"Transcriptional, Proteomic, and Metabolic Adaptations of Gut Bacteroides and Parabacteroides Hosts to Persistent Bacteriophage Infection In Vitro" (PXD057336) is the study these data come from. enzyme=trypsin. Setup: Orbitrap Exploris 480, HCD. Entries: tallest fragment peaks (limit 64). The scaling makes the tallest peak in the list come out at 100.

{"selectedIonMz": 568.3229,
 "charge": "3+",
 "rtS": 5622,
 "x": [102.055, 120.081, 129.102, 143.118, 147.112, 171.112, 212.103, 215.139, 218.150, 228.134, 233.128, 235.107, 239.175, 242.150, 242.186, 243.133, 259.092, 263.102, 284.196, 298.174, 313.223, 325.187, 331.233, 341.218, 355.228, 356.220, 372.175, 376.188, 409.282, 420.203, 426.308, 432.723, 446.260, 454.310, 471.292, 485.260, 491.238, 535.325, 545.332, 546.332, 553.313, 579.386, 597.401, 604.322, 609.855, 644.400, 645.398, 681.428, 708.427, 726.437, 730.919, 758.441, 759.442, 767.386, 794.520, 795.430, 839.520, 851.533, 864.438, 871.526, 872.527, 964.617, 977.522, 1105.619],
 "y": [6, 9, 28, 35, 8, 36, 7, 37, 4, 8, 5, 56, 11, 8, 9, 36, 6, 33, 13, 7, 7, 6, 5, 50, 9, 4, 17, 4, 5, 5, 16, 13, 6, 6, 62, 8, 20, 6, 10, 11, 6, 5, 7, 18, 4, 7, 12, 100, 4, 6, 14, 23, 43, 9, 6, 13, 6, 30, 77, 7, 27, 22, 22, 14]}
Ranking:
1. IEELIKLPYLANMR - 99%
Mods: none
Elemental formula: C78H131N19O21S
Calculated mass: 1701.9488 Da
Intensity explained: 31%
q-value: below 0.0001
Precursor neutral mass: 1701.947 Da
Assigned peaks:
y7	864.438
a2	215.139
b2	243.133
y8	977.522
y4	491.238
y5	604.322
b3	372.175
y9	1105.619
y12^2	730.919
y13^2	795.430
y7^2	432.723
y6	767.386
b4	485.260
y9^2	553.313
imm. E	102.055
b7	839.520
b6	726.437
y3	420.203
internal-ELI	356.220
y10^2	609.855
b6-H2O	708.427
Probable co-eluting peptide: DFINVVDLAK (2+, m/z 567.31): y1 147.112, y2 218.150, b2 263.102, y3 331.233, b3 376.188, y4 446.260, y5 545.332, y6 644.400, y7 758.441, y8 871.526